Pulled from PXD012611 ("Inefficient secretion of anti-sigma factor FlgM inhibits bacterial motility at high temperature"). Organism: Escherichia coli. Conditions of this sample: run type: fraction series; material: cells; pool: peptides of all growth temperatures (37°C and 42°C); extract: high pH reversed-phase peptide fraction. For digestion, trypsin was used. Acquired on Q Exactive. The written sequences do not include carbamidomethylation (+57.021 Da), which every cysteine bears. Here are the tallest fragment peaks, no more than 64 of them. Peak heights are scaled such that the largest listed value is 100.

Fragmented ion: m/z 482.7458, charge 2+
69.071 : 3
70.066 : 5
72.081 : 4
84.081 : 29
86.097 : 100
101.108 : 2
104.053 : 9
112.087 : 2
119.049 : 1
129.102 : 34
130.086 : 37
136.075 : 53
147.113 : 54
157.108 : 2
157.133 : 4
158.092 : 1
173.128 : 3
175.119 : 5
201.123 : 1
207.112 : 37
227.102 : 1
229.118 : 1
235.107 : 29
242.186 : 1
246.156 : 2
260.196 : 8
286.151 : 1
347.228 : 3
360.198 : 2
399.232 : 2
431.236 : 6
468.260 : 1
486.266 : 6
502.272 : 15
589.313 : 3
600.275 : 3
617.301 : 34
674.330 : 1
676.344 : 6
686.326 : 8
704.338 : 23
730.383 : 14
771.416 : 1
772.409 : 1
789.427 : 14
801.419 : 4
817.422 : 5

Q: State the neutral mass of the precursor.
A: The calculation (m/z − 1.00728) × 2 returns 963.477 Da.

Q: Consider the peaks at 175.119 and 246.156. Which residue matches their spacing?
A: They sit 71.037 apart, and that matches alanine (A) (residue mass 71.037).

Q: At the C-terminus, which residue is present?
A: Arginine, i.e. R.

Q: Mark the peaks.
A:
imm L/I: 86.10
imm R-NH3: 112.09
imm Y: 136.08
y1-H2O: 157.11
y1-NH3: 158.09
y1: 175.12
internal-LN[Deamidated]-CO: 201.12
a2: 207.11
internal-LN[Deamidated]: 229.12
b2: 235.11
y2: 246.16
y3: 360.20
y4: 431.24
y5: 502.27
y6-NH3: 600.28
y6: 617.30
y7: 730.38
y8: 801.42

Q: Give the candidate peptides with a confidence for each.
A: YALN[Deamidated]AANAR
Probability correct: 0.99
Competing matches: none

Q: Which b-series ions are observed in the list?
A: b2.

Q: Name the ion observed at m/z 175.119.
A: The peak at m/z 175.119 is assigned to y1, which represents the last residue (R), charge 1+.

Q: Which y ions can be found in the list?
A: y1, y2, y3, y4, y5, y6, y7 and y8.